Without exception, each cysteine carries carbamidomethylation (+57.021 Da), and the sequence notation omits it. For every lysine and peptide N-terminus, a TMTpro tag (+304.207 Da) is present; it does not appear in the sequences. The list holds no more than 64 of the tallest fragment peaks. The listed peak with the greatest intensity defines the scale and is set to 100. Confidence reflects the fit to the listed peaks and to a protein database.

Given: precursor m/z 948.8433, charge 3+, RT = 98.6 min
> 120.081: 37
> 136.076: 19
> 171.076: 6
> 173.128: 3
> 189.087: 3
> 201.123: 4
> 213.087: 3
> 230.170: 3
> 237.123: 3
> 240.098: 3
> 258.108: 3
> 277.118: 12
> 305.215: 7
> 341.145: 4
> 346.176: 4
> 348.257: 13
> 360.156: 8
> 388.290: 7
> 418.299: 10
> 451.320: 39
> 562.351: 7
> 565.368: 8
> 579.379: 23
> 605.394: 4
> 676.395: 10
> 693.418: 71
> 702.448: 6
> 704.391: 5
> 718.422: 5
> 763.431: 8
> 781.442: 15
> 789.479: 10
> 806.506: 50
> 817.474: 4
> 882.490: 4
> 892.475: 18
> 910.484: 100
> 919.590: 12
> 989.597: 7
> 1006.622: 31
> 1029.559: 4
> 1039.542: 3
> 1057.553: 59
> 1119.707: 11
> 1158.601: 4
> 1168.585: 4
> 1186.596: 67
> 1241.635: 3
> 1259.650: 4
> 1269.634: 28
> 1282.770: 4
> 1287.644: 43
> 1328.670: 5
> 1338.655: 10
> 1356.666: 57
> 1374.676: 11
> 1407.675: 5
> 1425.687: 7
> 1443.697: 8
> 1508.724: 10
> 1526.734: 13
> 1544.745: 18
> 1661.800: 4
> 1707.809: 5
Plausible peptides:
* LFESEFETSSTYISILNQK [0.99]
Bond coverage: 16 of 18
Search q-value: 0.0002
Observed mass: 2843.508 Da
Annotated peaks: 451.320: y1; 579.379: y2; 693.418: y3; 806.506: y4; 919.590: y5; 1006.622: y6; 1119.707: y7; 1282.770: y8; 418.299: b1; 565.368: b2; 781.442: b4; 910.484: b5; 1057.553: b6; 1186.596: b7; 1287.644: b8; 1374.676: b9; 562.351: y2-NH3; 789.479: y4-NH3; 989.597: y6-NH3; 676.395: b3-H2O; 763.431: b4-H2O; 892.475: b5-H2O; 1039.542: b6-H2O; 1168.585: b7-H2O; 1269.634: b8-H2O; 1356.666: b9-H2O; 1443.697: b10-H2O; 1544.745: b11-H2O; 1707.809: b12-H2O; 882.490: a5; 1029.559: a6; 1158.601: a7; 1259.650: a8; 171.076: TS-H2O internal; 173.128: IS-CO internal; 189.087: TS internal; 201.123: IS internal; 277.118: FE internal; 120.081: immonium F; 136.076: immonium Y; 305.215: tag ion

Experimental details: The sample comes from Rattus norvegicus. Young adult (8 weeks) and aged (70 weeks) rats received ethanol or water by gavage every other day ten times, then were tested for spatial memory and behavioral flexibility. Hippocampal proteomes and phosphoproteomes were compared between ethanol- and water-treated rats within each age group using TMTpro multiplexing, with one plex per age group fractionated into many runs. The sample: material: hippocampus; time: aged (70 weeks old at start); tmt mix: ethanol gavage and water gavage rats; fraction: 8. Digest: trypsin. Acquisition instrument: Q Exactive HF.